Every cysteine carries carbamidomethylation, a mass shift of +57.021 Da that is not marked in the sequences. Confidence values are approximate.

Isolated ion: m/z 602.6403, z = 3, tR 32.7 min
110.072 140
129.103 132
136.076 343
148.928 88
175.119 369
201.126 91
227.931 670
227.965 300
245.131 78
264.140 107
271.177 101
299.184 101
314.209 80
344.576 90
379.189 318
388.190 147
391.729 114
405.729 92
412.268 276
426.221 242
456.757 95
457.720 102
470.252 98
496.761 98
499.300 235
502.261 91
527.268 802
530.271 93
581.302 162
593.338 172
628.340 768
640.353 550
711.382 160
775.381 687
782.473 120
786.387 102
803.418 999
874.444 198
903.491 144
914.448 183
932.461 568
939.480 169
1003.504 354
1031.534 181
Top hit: RAALSEM[Oxidation]VEYITHNR
Reliability: firm
Molecular formula: C76H124N24O25S
Monoisotopic mass: 1804.8890 Da
Precursor error: +5.6 ppm
Matched intensity: 74%
Backbone bonds with an ion: 11 of 14
Observed mass: 1804.899 Da
Annotation:
110.07	immonium H
136.08	immonium Y
175.12	y1
201.13	int LS
264.14	y4^2
299.18	b3
379.19	b7-H2O^2
388.19	b7^2
412.27	b4
426.22	y3
457.72	y7-H2O^2
499.30	b5
527.27	y4
581.30	precursor-CH4SO^3
628.34	b6
640.35	y5
711.38	b7-CH4SO
775.38	b7
786.39	y6-NH3
803.42	y6
874.44	b8
914.45	y7-H2O
932.46	y7
1003.50	b9
1031.53	y8

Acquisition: Species listed for the study: Mus musculus and Heterocephalus glaber. Cleavage enzyme: trypsin. Run on Orbitrap Exploris 480, fragmented with HCD.